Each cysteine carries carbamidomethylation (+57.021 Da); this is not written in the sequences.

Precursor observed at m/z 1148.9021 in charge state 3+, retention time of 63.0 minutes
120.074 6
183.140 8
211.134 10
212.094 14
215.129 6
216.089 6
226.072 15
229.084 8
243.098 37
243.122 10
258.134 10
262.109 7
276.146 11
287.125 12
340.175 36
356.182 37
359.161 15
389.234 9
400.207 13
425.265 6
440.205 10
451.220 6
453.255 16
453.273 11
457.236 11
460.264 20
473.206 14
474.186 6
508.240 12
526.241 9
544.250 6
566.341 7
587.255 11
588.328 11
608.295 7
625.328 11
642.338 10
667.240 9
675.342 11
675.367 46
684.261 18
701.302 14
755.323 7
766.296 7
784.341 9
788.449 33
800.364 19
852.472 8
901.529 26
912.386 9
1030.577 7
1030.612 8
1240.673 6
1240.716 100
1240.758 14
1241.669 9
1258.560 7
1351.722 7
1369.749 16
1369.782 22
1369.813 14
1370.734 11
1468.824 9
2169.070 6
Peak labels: 389.234 [y3], 588.328 [y5], 675.367 [y6], 788.449 [y7], 901.529 [y8], 1030.577 [y9], 1240.716 [y11], 1369.749 [y12], 1468.824 [y13], 457.236 [b4], 1351.722 [y12-H2O], 440.205 [b4-NH3], 625.328 [b6-H2O], 1258.560 [b13-H2O], 587.255 [internal PNFNN], 701.302 [internal PNFNNN]
Match: NQLTSVGDEGGFAPNFNNNVEPLEIISQAIEK, strong, 90%
Modifications: none | Formula: C150H234N40O53 | Calculated monoisotopic mass: 3443.6845 Da | Share of listed intensity explained: 36% | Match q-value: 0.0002 | Taxon: Helicobacter pylori | Stretches of unproven order: N1-T4, S5-N19, P22-L23, Q28-A29, I30-K32

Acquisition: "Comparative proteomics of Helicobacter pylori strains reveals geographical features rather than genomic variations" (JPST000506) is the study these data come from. The protease used was trypsin.